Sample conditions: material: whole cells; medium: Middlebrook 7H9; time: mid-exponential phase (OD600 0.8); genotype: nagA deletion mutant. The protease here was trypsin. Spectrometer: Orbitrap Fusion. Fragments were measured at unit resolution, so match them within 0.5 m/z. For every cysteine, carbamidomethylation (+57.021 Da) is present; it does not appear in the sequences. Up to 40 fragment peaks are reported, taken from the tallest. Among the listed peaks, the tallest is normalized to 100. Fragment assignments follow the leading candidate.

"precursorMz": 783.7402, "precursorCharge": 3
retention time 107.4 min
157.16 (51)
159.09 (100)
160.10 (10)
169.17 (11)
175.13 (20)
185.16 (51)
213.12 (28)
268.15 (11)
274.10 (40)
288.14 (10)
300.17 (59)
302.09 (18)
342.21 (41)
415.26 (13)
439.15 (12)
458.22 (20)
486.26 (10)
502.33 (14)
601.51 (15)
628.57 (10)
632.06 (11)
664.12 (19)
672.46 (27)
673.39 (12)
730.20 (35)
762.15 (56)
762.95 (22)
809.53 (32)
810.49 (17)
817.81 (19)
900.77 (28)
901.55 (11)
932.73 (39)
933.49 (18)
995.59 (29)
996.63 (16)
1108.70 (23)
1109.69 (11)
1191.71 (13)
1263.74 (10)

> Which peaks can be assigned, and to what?
y1 +R 175.13, y2 +L 288.14, y4 +TL 502.33, y5 +V 601.51, y6 +A 672.46, y7 +H 809.53, y8 +W 995.59, y9 +L 1108.70, y10 2+ +M[+15.9949] 628.57, y11 2+ +A 664.12, y13 2+ +PV 762.15, y16 2+ +PDE 932.73, b2 +AL 185.16, b3 +D 300.17, b4 +W 486.26, a4 458.22, a2 or y1-H2O 157.16, imm. W 159.09, y6 iso1 673.39, y7 iso1 810.49, y8 iso1 996.63, y9 iso1 1109.69

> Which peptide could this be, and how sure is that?
ALDWPDEPVAM[+15.9949]LWHAVTLLR
Assignment confidence: 0.99

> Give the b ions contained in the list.
b2, b3 and b4.

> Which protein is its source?
SalK (MSMEG_3253, A0QXC6), residues 138 to 157.

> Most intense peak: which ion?
Ion: imm. W. m/z: 159.09. Corresponds to the immonium ion of tryptophan.